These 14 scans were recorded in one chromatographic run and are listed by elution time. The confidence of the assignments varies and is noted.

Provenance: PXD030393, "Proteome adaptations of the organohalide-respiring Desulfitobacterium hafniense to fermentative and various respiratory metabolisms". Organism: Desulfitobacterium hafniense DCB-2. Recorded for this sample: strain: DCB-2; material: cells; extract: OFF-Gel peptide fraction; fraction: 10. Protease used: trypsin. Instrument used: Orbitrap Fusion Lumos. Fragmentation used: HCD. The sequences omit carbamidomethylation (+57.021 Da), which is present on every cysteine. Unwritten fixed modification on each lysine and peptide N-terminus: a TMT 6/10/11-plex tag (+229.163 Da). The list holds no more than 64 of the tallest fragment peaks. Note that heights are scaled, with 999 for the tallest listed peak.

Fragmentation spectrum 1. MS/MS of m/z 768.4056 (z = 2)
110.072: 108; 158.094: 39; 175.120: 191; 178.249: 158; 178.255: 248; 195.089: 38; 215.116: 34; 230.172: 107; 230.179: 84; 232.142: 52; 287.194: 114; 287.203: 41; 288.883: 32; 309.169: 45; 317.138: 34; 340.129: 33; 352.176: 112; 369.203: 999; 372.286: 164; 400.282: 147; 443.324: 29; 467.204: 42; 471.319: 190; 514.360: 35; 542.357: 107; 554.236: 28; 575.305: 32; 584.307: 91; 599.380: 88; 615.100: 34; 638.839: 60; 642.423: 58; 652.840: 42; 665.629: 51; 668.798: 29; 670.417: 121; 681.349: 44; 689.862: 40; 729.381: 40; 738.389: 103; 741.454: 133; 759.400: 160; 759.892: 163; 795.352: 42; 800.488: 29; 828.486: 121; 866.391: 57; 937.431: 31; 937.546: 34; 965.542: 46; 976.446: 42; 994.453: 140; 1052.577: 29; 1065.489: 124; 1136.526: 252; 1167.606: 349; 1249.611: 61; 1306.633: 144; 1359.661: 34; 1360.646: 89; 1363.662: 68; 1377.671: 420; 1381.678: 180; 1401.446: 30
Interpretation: GIAAGAASHSDHGR
Estimated confidence: near certain
Other contenders: none
PTMs: only the fixed ones; Elemental formula: C60[13C]4H103N22[15N]O21; Calculated monoisotopic mass: 1534.7803 Da; Precursor error: +10.6 ppm; Residues whose order the peaks leave open: none
Peak assignments: 369.203 (y3), 1167.606 (b11), 1136.526 (y12), 175.120 (y1), 471.319 (b3), 372.286 (a2), 759.892 (precursor-NH3^2+), 759.400 (precursor-H2O^2+), 400.282 (b2), 994.453 (y10), 741.454 (b7), 1065.489 (y11), 670.417 (b6), 828.486 (b8), 287.194 (b1), 352.176 (y3-NH3), 110.072 (H immonium), 542.357 (b4), 230.172 (whole tag), 584.307 (b11^2+), 599.380 (b5), 1249.611 (y13), 642.423 (a6), 866.391 (y8), 232.142 (y2), 965.542 (b9), 681.349 (b13^2+), 652.840 (b12^2+), 795.352 (y7), 467.204 (y4-NH3), 976.446 (y10-H2O), 158.094 (y1-NH3), 195.089 (int. HG), 514.360 (a4), 937.546 (a9), 215.116 (y2-NH3), 340.129 (int. HSD), 575.305 (b11-H2O^2+), 937.431 (y9), 443.324 (a3), 1052.577 (b10), 800.488 (a8), 554.236 (y5-NH3)

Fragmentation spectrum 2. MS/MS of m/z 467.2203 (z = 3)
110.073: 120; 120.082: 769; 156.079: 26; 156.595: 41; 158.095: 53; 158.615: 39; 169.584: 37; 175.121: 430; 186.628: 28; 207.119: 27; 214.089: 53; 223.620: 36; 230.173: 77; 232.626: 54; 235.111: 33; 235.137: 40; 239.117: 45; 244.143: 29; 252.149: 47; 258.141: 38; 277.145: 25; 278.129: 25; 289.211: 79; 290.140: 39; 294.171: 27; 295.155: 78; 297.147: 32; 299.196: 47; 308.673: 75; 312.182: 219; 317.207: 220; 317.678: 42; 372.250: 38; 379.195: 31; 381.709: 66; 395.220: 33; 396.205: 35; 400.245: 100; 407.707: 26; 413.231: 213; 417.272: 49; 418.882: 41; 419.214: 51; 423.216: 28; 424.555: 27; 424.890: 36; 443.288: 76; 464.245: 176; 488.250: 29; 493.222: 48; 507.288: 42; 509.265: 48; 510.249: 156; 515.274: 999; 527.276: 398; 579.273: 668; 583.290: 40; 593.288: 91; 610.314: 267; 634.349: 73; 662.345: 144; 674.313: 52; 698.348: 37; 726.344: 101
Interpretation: SM[Oxidation]DFM[Oxidation]NTHR
Estimated confidence: near certain
Other contenders: none
PTMs: oxidation on M2 and oxidation on M5; Elemental formula: C54[13C]4H91N16[15N]O19S2; Calculated monoisotopic mass: 1398.6223 Da; Precursor error: +12.0 ppm; Residues whose order the peaks leave open: none
Peak assignments: 515.274 (b3-CH4SO), 120.082 (F immonium), 579.273 (b3), 175.121 (y1), 527.276 (y4), 610.314 (y5-CH4SO), 317.207 (b1), 312.182 (y2), 413.231 (y3), 464.245 (b2), 510.249 (y4-NH3), 662.345 (b4-CH4SO), 110.073 (H immonium), 726.344 (b4), 400.245 (b2-CH4SO), 289.211 (a1), 295.155 (y2-NH3), 230.173 (whole tag), 158.095 (y1-NH3), 674.313 (y5), 509.265 (y4-H2O), 239.117 (int. TH), 156.595 (y2^2+), 698.348 (a4), 396.205 (y3-NH3), 395.220 (y3-H2O), 207.119 (y3^2+), 294.171 (y2-H2O)

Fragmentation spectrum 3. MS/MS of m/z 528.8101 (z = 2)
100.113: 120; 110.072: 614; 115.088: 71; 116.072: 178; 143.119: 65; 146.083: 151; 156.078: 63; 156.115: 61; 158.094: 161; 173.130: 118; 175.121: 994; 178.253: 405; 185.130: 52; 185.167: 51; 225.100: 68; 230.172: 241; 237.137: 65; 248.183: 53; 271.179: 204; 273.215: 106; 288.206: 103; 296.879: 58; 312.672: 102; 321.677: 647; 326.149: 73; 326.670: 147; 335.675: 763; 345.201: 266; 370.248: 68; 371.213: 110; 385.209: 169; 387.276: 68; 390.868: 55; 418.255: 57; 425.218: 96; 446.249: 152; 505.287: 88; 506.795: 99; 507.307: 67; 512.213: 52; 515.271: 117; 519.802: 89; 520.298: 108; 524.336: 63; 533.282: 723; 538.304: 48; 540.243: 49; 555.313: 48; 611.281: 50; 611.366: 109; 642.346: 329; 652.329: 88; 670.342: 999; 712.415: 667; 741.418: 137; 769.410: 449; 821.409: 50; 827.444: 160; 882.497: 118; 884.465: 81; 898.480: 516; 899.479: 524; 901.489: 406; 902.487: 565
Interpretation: DTSHVIR
Estimated confidence: toss-up
Other contenders: DTSHVLR (toss-up)
These differ only by I and L, which have the same mass.
Peak assignments, taking the likeliest candidate: 670.342 (b4), 175.121 (y1), 335.675 (b4^2+), 533.282 (b3), 712.415 (y6), 110.072 (H immonium), 769.410 (b5), 642.346 (a4), 345.201 (b1), 230.172 (whole tag), 271.179 (y2-NH3), 385.209 (b5^2+), 158.094 (y1-NH3), 446.249 (b2), 326.670 (b4-H2O^2+), 741.418 (a5), 882.497 (b6), 515.271 (b3-H2O), 611.366 (y5), 520.298 (precursor-NH3^2+), 288.206 (y2), 425.218 (int. TSHV), 519.802 (precursor-H2O^2+), 652.329 (b4-H2O), 505.287 (a3), 326.149 (int. TSH), 225.100 (int. SH), 387.276 (y3), 370.248 (y3-NH3), 507.307 (y4-NH3), 237.137 (int. HV), 524.336 (y4), 418.255 (a2)

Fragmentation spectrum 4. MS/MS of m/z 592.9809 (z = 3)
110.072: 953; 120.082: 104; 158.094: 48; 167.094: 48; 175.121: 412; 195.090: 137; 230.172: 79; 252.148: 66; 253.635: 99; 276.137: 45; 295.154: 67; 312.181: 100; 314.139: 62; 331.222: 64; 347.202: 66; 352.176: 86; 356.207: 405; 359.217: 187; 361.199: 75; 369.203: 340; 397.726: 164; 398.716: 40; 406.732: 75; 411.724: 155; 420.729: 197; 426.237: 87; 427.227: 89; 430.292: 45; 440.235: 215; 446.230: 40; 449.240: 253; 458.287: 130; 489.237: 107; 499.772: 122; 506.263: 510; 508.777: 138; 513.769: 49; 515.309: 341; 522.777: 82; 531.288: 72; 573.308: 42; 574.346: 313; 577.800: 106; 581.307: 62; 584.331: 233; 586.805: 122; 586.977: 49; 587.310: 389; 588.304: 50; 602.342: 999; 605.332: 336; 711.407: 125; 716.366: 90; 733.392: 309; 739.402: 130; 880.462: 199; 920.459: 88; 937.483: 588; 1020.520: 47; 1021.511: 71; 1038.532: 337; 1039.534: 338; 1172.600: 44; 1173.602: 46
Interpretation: EVGSHTGFQVHGHR
Estimated confidence: near certain
Other contenders: none
PTMs: only the fixed ones; Elemental formula: C74[13C]4H118N25[15N]O22; Calculated monoisotopic mass: 1775.9019 Da; Precursor error: +10.7 ppm; Residues whose order the peaks leave open: none
Peak assignments: 602.342 (b4), 110.072 (H immonium), 937.483 (y8), 506.263 (y4), 175.121 (y1), 587.310 (precursor-NH3^3+), 515.309 (b3), 369.203 (y3), 1039.534 (y9 M+1), 1038.532 (y9), 605.332 (y5), 574.346 (a4), 733.392 (y6), 449.240 (b7^2+), 584.331 (b4-H2O), 440.235 (b7-H2O^2+), 880.462 (y7), 420.729 (b6^2+), 359.217 (b1), 411.724 (b6-H2O^2+), 195.090 (int. HG), 739.402 (b5), 458.287 (b2), 711.407 (a5), 586.805 (b9^2+), 489.237 (y4-NH3), 577.800 (b9-H2O^2+), 120.082 (F immonium), 312.181 (y2), 253.635 (y4^2+), 716.366 (y6-NH3), 920.459 (y8-NH3), 352.176 (y3-NH3), 522.777 (b8^2+), 230.172 (whole tag), 361.199 (b5-H2O^2+), 1021.511 (y9-NH3), 295.154 (y2-NH3), 331.222 (a1), 588.304 (y10^2+), 586.977 (precursor-H2O^3+), 513.769 (b8-H2O^2+), 167.094 (int. HG-CO), 158.094 (y1-NH3), 1020.520 (y9-H2O), 1173.602 (b9 M+1), 430.292 (a2), 276.137 (int. FQ), 1172.600 (b9)

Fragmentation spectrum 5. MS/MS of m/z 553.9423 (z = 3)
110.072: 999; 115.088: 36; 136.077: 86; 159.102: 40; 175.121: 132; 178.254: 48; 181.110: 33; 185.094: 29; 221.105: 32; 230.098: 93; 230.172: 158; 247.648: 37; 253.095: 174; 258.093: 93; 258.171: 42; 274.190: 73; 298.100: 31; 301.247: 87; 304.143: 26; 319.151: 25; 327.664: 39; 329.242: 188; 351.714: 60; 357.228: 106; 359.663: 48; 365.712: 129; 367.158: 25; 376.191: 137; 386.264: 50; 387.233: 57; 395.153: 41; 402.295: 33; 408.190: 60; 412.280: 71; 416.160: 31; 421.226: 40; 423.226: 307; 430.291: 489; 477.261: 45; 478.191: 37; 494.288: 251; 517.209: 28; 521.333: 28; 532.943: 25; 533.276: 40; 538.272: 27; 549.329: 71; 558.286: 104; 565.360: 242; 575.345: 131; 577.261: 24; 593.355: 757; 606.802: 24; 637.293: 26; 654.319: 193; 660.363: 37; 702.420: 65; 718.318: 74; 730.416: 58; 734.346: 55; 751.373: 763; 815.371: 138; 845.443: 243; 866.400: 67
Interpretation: VTYHDPCHM[Oxidation]VR
Estimated confidence: near certain
Other contenders: none
PTMs: oxidation on M9; Elemental formula: C68[13C]4H111N20[15N]O20S2; Calculated monoisotopic mass: 1658.7860 Da; Precursor error: +11.5 ppm; Residues whose order the peaks leave open: none
Peak assignments: 110.072 (H immonium), 751.373 (y6-CH4SO), 593.355 (b3), 430.291 (b2), 423.226 (b5^2+), 494.288 (y4-CH4SO), 845.443 (b5), 565.360 (a3), 654.319 (y5-CH4SO), 329.242 (b1), 253.095 (int. HD), 230.172 (whole tag), 815.371 (y6), 376.191 (y6-CH4SO^2+), 175.121 (y1), 575.345 (b3-H2O), 365.712 (b4^2+), 357.228 (y3-CH4SO), 558.286 (y4), 230.098 (int. PC-CO), 258.093 (int. PC), 301.247 (a1), 136.077 (Y immonium), 718.318 (y5), 274.190 (y2), 412.280 (b2-H2O), 866.400 (y7-CH4SO), 702.420 (a4), 408.190 (y6^2+), 730.416 (b4), 734.346 (b10-H2O^2+), 359.663 (y5^2+), 395.153 (int. PCH), 421.226 (y3), 327.664 (y5-CH4SO^2+), 402.295 (a2), 298.100 (int. CH), 416.160 (int. YHD), 517.209 (int. TYHD)

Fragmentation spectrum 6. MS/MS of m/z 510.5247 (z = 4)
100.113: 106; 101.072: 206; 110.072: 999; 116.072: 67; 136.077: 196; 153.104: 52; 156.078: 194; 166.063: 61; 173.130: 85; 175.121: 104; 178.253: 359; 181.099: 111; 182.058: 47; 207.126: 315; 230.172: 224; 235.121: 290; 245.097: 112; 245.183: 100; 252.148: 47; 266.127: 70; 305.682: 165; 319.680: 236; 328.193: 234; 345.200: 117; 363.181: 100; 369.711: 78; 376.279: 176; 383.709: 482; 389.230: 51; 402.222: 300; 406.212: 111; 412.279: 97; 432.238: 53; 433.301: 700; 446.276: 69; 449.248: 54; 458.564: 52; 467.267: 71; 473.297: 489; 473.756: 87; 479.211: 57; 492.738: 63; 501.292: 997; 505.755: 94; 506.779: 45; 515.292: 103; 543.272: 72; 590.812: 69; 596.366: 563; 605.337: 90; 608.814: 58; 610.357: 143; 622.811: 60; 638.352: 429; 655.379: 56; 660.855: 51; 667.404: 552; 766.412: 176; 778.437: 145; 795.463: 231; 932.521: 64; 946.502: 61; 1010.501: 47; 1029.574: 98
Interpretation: DGVHQPM[Oxidation]PHQAYGK
Estimated confidence: near certain
Other contenders: none
PTMs: oxidation on M7; Elemental formula: C84[13C]8H141N23[15N]2O25S; Calculated monoisotopic mass: 2038.0460 Da; Precursor error: +11.6 ppm; Residues whose order the peaks leave open: none
Peak assignments: 110.072 (H immonium), 501.292 (b3), 433.301 (y2), 596.366 (y3), 667.404 (y4), 473.297 (a3), 383.709 (b5^2+), 638.352 (b4), 207.126 (int. PH-CO), 402.222 (b2), 235.121 (int. PH), 319.680 (b4^2+), 795.463 (y5), 230.172 (whole tag), 101.072 (Q immonium), 136.077 (Y immonium), 766.412 (b5), 376.279 (y1), 778.437 (y5-NH3), 610.357 (a4), 345.200 (b1), 245.097 (int. PM[Oxidation]), 515.292 (y7^2+), 363.181 (int. HQP), 1029.574 (y7), 505.755 (b7^2+), 266.127 (int. HQ), 932.521 (y6), 946.502 (b7-CH4SO), 622.811 (b9^2+), 479.211 (int. PM[Oxidation]PH), 432.238 (b6^2+), 1010.501 (b7), 506.779 (y7-NH3^2+)

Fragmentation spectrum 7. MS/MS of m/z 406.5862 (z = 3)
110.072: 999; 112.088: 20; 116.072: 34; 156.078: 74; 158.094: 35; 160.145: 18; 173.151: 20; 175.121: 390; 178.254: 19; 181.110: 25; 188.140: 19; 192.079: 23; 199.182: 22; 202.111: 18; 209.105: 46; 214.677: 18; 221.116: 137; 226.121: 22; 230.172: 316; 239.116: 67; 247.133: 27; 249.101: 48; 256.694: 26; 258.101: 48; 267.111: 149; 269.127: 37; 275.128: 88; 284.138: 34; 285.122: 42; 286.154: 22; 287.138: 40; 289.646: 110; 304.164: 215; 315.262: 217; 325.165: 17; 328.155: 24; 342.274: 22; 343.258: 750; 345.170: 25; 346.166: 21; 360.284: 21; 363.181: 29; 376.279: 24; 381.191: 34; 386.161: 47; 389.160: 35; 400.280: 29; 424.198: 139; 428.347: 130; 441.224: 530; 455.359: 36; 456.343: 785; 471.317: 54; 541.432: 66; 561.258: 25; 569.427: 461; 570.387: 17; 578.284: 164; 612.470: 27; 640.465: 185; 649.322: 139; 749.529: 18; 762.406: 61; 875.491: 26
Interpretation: LILAHHER
Estimated confidence: near certain
Other contenders: none
PTMs: only the fixed ones; Elemental formula: C52[13C]4H93N16[15N]O13; Calculated monoisotopic mass: 1216.7243 Da; Precursor error: +10.2 ppm; Residues whose order the peaks leave open: none
Peak assignments: 110.072 (H immonium), 456.343 (b2), 343.258 (b1), 441.224 (y3), 569.427 (b3), 175.121 (y1), 230.172 (whole tag), 315.262 (a1), 304.164 (y2), 640.465 (b4), 578.284 (y4), 267.111 (int. HE), 424.198 (y3-NH3), 649.322 (y5), 221.116 (y3^2+), 428.347 (a2), 289.646 (y4^2+), 275.128 (int. HH), 239.116 (int. HE-CO), 541.432 (a3), 762.406 (y6), 249.101 (int. HE-H2O), 209.105 (int. AH), 287.138 (y2-NH3), 158.094 (y1-NH3), 612.470 (a4), 247.133 (int. HH-CO), 875.491 (y7), 181.110 (int. AH-CO), 561.258 (y4-NH3), 286.154 (y2-H2O), 346.166 (int. AHH), 112.088 (R-NH3 immonium), 325.165 (y5^2+)

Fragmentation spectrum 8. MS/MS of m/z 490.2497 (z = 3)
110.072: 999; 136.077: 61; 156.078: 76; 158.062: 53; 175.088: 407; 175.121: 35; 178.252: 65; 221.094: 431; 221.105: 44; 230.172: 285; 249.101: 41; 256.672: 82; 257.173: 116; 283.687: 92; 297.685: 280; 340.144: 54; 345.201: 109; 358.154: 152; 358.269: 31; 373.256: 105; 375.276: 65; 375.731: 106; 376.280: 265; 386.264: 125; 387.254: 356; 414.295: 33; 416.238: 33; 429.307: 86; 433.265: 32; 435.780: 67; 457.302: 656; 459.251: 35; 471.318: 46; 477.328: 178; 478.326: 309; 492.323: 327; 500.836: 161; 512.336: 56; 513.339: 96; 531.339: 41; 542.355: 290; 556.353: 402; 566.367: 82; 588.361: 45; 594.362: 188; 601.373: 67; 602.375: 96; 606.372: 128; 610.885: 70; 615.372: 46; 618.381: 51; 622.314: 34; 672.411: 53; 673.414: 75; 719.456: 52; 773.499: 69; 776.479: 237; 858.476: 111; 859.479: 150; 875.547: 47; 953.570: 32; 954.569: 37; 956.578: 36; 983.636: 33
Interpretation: IAGCSEYHFR
Estimated confidence: very likely
Other contenders: none
PTMs: only the fixed ones; Elemental formula: C62[13C]4H98N17[15N]O18S; Calculated monoisotopic mass: 1467.7132 Da; Precursor error: +9.6 ppm; Residues whose order the peaks leave open: I1-A2, C4-E6, H8-F9
Peak assignments: 110.072 (H immonium), 230.172 (whole tag), 136.077 (Y immonium), 471.318 (b3), 175.121 (y1), 459.251 (y3), 622.314 (y4), 414.295 (b2)

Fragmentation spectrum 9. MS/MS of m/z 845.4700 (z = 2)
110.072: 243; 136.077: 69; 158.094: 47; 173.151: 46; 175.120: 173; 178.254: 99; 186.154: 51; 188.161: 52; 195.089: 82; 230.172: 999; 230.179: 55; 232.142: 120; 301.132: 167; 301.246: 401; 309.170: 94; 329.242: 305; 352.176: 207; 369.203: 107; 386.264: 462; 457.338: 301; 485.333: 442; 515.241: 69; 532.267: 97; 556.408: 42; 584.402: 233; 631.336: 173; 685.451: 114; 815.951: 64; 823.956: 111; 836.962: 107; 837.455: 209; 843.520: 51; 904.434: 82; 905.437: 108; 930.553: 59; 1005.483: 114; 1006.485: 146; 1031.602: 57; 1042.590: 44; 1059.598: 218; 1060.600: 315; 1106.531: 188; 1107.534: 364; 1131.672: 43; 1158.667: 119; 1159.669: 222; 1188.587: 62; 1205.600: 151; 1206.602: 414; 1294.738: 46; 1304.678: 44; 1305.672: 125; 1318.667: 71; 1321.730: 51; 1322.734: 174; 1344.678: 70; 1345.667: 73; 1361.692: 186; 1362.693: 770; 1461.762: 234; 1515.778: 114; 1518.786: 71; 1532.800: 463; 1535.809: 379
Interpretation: VGVVTTGSEVYHGR
Estimated confidence: near certain
Other contenders: none
PTMs: only the fixed ones; Elemental formula: C71[13C]4H121N20[15N]O23; Calculated monoisotopic mass: 1688.9049 Da; Precursor error: +12.2 ppm; Residues whose order the peaks leave open: none
Peak assignments: 230.172 (whole tag), 386.264 (b2), 485.333 (b3), 301.246 (a1), 329.242 (b1), 457.338 (a3), 110.072 (H immonium), 584.402 (b4), 1059.598 (b9), 352.176 (y3-NH3), 1106.531 (y10), 1361.692 (y13), 175.120 (y1), 631.336 (y5), 301.132 (int. YH), 1205.600 (y11), 232.142 (y2), 1158.667 (b10), 1005.483 (y9), 685.451 (b5), 369.203 (y3), 532.267 (y4), 195.089 (int. HG), 904.434 (y8), 136.077 (Y immonium), 515.241 (y4-NH3), 930.553 (b8), 1031.602 (a9), 843.520 (b7), 1321.730 (b11), 158.094 (y1-NH3), 1304.678 (y12), 556.408 (a4)

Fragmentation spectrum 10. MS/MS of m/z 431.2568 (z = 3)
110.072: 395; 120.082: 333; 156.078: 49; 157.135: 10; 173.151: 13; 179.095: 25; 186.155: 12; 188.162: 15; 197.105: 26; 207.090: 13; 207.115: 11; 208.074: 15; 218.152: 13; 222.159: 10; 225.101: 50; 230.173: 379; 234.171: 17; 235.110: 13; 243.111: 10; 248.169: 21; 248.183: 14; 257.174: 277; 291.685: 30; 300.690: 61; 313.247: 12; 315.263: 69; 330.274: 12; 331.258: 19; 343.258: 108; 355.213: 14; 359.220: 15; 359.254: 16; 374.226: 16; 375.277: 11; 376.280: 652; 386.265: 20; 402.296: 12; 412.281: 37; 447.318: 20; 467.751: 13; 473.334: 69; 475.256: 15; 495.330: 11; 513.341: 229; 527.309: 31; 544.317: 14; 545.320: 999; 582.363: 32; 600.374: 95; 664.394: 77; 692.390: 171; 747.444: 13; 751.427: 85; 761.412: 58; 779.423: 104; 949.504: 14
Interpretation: ISDFSHK
Estimated confidence: near certain
Other contenders: none
PTMs: only the fixed ones; Elemental formula: C53[13C]8H96N12[15N]2O16; Calculated monoisotopic mass: 1290.7338 Da; Precursor error: +11.4 ppm; Residues whose order the peaks leave open: S2-D3
Peak assignments: 545.320 (b3), 376.280 (y1), 110.072 (H immonium), 230.173 (whole tag), 120.082 (F immonium), 257.174 (y2^2+), 513.341 (y2), 692.390 (b4), 343.258 (b1), 779.423 (b5), 600.374 (y3), 751.427 (a5), 664.394 (a4), 315.263 (a1), 300.690 (y3^2+), 761.412 (b5-H2O), 225.101 (int. SH), 412.281 (b2-H2O), 582.363 (y3-H2O), 527.309 (b3-H2O), 291.685 (y3-H2O^2+), 197.105 (int. SH-CO), 374.226 (y4^2+), 359.254 (y1-NH3), 475.256 (y6^2+), 949.504 (y6), 207.090 (int. SH-H2O), 747.444 (y4), 235.110 (int. FS), 402.296 (a2), 207.115 (int. FS-CO), 495.330 (y2-H2O)

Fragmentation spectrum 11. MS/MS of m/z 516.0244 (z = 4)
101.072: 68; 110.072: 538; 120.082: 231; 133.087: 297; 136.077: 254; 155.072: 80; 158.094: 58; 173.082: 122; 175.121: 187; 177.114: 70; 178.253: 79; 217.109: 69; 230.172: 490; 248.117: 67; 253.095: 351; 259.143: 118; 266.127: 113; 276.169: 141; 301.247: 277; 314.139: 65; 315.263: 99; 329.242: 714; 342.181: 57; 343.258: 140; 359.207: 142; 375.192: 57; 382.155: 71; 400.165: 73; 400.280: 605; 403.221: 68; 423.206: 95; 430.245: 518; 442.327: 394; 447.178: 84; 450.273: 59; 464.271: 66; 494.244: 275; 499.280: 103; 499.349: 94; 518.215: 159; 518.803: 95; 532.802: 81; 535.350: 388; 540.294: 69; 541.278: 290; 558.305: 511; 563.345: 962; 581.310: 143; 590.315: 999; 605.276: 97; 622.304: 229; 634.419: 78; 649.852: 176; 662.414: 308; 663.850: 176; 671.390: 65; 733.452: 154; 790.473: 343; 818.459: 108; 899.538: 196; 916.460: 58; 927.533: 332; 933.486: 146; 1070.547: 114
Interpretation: IGYVAGHHDFIQAM[Oxidation]TR
Estimated confidence: near certain
Other contenders: none
PTMs: oxidation on M14; Elemental formula: C89[13C]4H142N25[15N]O25S; Calculated monoisotopic mass: 2060.0465 Da; Precursor error: +10.7 ppm; Residues whose order the peaks leave open: none
Peak assignments: 590.315 (b9^2+), 563.345 (b3), 400.280 (b2), 110.072 (H immonium), 430.245 (y4-CH4SO), 558.305 (y5-CH4SO), 230.172 (whole tag), 535.350 (a3), 253.095 (int. HD), 790.473 (b6), 927.533 (b7), 662.414 (b4), 494.244 (y4), 136.077 (Y immonium), 120.082 (F immonium), 622.304 (y5), 899.538 (a7), 175.121 (y1), 663.850 (b10^2+), 733.452 (b5), 933.486 (y8-CH4SO), 581.310 (b9-H2O^2+), 359.207 (y3-CH4SO), 276.169 (y2), 343.258 (b1), 259.143 (y2-NH3), 1070.547 (y9-CH4SO), 266.127 (int. AGH), 818.459 (y7-CH4SO), 315.263 (a1), 605.276 (y5-NH3), 423.206 (y3), 447.178 (int. GHHD), 532.802 (b8^2+), 634.419 (a4), 400.165 (int. HDF), 101.072 (Q immonium), 464.271 (b7^2+), 671.390 (y6-CH4SO), 158.094 (y1-NH3)

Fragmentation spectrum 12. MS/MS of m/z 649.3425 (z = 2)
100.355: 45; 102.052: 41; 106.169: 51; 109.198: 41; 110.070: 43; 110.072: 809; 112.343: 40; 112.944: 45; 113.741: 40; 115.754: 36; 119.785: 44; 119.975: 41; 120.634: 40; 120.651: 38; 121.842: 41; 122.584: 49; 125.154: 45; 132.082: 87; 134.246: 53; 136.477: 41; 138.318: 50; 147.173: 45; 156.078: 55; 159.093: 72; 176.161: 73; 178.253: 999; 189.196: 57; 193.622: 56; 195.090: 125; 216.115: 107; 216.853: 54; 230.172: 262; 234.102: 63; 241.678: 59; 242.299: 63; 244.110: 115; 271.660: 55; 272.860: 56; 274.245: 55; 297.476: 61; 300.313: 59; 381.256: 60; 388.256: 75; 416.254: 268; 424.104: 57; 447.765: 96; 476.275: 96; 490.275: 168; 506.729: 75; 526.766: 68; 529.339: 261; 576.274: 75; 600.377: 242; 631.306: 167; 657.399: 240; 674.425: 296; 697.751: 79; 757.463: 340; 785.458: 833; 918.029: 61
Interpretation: WLAGQHGWN
Estimated confidence: very likely
Other contenders: none
PTMs: only the fixed ones; Elemental formula: C58[13C]4H85N16[15N]O14; Calculated monoisotopic mass: 1296.6566 Da; Precursor error: +10.6 ppm; Residues whose order the peaks leave open: H6-G7, W8-N9
Peak assignments: 785.458 (b5), 110.072 (H immonium), 757.463 (a5), 416.254 (b1), 230.172 (whole tag), 529.339 (b2), 600.377 (b3), 657.399 (b4), 490.275 (b7^2+), 388.256 (a1), 159.093 (W immonium)

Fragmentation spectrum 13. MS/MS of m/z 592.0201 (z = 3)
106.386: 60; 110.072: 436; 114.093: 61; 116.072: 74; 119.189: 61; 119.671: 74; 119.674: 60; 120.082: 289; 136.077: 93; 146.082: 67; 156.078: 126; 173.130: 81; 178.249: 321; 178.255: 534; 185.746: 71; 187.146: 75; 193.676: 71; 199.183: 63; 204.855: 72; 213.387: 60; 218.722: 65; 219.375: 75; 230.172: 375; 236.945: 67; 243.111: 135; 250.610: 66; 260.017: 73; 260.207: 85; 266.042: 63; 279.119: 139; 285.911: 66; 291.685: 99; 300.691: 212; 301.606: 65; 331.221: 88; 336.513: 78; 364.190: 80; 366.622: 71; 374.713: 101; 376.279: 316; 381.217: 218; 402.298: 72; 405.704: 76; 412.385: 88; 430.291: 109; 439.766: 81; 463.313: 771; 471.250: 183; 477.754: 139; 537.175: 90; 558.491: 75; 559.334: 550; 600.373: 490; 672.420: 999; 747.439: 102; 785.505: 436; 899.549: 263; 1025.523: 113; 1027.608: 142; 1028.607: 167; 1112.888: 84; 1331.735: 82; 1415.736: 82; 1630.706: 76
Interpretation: TVELLNQFHSK
Estimated confidence: near certain
Other contenders: none
PTMs: only the fixed ones; Elemental formula: C75[13C]8H134N18[15N]2O22; Calculated monoisotopic mass: 1773.0191 Da; Precursor error: +10.9 ppm; Residues whose order the peaks leave open: none
Peak assignments: 672.420 (b4), 463.313 (y2), 559.334 (b3), 600.373 (y3), 110.072 (H immonium), 785.505 (b5), 230.172 (whole tag), 376.279 (y1), 120.082 (F immonium), 899.549 (b6), 300.691 (y3^2+), 1028.607 (b7 M+1), 1027.608 (b7), 243.111 (int. NQ), 430.291 (b2), 747.439 (y4), 291.685 (y3-H2O^2+), 331.221 (b1), 402.298 (a2)

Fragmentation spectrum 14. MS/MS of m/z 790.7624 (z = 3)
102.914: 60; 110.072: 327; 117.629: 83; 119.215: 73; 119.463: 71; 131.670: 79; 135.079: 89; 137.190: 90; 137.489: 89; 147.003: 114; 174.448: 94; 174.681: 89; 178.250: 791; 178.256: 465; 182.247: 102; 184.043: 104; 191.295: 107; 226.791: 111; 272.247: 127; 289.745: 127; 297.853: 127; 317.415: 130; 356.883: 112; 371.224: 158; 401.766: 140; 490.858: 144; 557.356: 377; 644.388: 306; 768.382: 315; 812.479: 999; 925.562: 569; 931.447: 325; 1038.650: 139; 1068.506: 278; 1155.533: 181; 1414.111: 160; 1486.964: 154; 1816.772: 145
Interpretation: LVDSPAIILSHYGTHSM[Oxidation]QR
Estimated confidence: very likely
Other contenders: none
PTMs: oxidation on M17; Elemental formula: C101[13C]4H169N28[15N]O31S; Calculated monoisotopic mass: 2369.2365 Da; Precursor error: +12.2 ppm; Residues whose order the peaks leave open: L1-D3, P5-A6, L9-R19
Peak assignments: 812.479 (b6), 925.562 (b7), 557.356 (b3), 110.072 (H immonium), 931.447 (y8-CH4SO), 768.382 (y7-CH4SO), 644.388 (b4), 1068.506 (y9-CH4SO), 1155.533 (y10-CH4SO), 1038.650 (b8)